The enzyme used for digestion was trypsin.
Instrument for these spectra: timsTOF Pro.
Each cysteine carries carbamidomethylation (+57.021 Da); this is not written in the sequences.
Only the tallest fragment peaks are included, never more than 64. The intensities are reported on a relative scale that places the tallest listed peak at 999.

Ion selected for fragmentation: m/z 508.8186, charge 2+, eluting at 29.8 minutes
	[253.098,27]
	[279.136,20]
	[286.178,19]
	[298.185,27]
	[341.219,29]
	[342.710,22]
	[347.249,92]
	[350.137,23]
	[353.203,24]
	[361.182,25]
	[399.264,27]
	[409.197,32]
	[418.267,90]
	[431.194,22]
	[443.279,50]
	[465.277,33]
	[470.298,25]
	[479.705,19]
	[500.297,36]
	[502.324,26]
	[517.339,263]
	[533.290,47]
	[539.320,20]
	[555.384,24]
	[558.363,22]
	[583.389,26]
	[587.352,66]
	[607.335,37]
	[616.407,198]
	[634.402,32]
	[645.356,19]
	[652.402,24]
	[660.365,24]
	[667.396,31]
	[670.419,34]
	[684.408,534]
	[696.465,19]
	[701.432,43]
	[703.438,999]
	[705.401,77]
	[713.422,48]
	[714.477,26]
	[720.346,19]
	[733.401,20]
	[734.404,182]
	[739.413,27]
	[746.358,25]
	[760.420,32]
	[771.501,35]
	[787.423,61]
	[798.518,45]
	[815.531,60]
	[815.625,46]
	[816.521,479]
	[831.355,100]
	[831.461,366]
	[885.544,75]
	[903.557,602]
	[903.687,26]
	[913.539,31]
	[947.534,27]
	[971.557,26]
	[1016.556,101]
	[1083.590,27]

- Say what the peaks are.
  418.267 y4
517.339 y5
616.407 y6
703.438 y7
816.521 y8
903.557 y9
670.419 b7
798.518 y8-18
885.544 y9-18
443.279 y9-18^2
652.402 b7-18
286.178 int SVV
399.264 int ISVV

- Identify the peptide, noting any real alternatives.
  LSISVVALSK
Confidence: 90%

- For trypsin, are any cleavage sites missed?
  None were missed.

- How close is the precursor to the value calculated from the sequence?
  The error is -5.0 ppm, given a calculated m/z of 508.8211.